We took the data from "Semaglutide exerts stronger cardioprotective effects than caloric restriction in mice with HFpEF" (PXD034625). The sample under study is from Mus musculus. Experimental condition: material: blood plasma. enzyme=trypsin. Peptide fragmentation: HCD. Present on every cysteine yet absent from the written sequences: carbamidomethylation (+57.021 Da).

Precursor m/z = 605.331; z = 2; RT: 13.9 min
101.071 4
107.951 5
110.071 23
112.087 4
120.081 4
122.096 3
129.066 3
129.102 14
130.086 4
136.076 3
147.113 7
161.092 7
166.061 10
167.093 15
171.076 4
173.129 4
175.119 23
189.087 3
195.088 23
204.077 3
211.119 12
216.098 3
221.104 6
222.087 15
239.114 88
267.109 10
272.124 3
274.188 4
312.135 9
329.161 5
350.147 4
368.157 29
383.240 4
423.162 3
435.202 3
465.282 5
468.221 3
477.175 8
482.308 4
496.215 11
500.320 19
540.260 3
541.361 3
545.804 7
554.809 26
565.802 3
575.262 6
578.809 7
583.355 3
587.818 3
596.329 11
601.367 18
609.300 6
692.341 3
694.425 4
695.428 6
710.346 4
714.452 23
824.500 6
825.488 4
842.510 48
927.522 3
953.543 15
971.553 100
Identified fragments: 175.12 y1 | 274.19 y2 | 500.32 y4 | 601.37 y5 | 714.45 y6 | 842.51 y7 | 971.55 y8 | 554.81 y9^2 | 239.11 b2 | 368.16 b3 | 496.22 b4 | 609.30 b5 | 710.35 b6 | 482.31 y4-H2O | 583.36 y5-H2O | 824.50 y7-H2O | 825.49 y7-NH3 | 953.54 y8-H2O | 545.80 y9-H2O^2 | 221.10 b2-H2O | 350.15 b3-H2O | 692.34 b6-H2O | 211.12 a2 | 468.22 a4 | 596.33 parent-H2O^2 | 267.11 int HE | 101.07 imm(Q) | 110.07 imm(H) | 112.09 imm(R-NH3)
Sequences that fit:
1. THEQLTP[Oxidation]LVR (prob. 75%)
Observed mass: 1208.647 Da